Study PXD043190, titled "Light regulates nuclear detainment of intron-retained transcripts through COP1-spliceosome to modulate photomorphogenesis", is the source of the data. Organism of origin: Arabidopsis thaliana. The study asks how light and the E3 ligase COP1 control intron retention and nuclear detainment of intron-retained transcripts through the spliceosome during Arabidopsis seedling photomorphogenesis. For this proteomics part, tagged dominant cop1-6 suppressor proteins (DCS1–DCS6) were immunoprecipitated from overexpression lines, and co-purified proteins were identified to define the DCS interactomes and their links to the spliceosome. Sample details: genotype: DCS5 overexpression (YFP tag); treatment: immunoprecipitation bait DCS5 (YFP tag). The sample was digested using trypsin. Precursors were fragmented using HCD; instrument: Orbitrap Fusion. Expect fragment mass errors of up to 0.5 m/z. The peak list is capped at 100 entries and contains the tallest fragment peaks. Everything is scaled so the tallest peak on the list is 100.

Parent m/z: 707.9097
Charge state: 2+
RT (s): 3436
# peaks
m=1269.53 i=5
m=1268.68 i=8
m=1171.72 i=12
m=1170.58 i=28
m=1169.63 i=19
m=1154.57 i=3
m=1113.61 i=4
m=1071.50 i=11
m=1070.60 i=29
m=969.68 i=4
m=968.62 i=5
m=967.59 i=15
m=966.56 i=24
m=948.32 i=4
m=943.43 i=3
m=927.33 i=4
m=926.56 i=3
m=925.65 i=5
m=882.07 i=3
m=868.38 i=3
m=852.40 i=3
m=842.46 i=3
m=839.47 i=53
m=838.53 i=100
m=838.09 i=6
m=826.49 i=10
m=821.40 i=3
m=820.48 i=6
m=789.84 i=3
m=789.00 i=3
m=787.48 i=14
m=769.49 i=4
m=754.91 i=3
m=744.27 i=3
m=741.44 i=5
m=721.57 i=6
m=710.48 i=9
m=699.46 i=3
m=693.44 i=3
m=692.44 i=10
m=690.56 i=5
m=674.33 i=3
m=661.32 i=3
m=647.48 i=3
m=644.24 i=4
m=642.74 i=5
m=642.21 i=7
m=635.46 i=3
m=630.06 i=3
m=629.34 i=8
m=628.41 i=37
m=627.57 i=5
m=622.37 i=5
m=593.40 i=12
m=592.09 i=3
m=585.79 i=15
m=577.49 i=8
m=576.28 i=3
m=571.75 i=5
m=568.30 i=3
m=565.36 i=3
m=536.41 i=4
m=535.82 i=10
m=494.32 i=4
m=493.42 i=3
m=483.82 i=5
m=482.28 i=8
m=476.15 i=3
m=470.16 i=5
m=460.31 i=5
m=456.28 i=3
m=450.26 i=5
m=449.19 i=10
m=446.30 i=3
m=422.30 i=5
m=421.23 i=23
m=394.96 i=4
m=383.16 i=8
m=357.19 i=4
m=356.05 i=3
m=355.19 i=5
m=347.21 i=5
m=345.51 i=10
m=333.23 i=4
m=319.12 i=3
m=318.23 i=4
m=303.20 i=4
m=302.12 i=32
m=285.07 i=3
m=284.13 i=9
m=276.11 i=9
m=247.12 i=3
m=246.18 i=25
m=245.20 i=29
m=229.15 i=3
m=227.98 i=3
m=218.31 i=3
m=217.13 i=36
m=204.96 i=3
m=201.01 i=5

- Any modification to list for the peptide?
  No reportable modification.

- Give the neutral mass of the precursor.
  Taking the proton mass 1.00728 off the m/z and then multiplying by 2 gives 1413.805 Da.

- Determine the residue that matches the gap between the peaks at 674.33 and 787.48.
  gap=113.15; residue=leucine or isoleucine (L/I); residue mass=113.08

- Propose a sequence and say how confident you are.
  1. MLGFKPLPADVVK	near certain, 99%

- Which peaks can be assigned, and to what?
  217.13 → a2
245.20 → b2
246.18 → y2
284.13 → b3-H2O
302.12 → b3
421.23 → a4
449.19 → b4
460.31 → y4
535.82 → b10++
585.79 → y11++ or b11++
628.41 → y6
629.34 → y6 13C
674.33 → b6
741.44 → y7
769.49 → b7-H2O
787.48 → b7
820.48 → y8-H2O
838.53 → y8
839.47 → y8 13C
966.56 → y9
967.59 → y9 13C
1070.60 → b10
1071.50 → b10 13C
1113.61 → y10
1169.63 → b11
1170.58 → y11
1171.72 → y11 13C
1268.68 → b12
1269.53 → b12 13C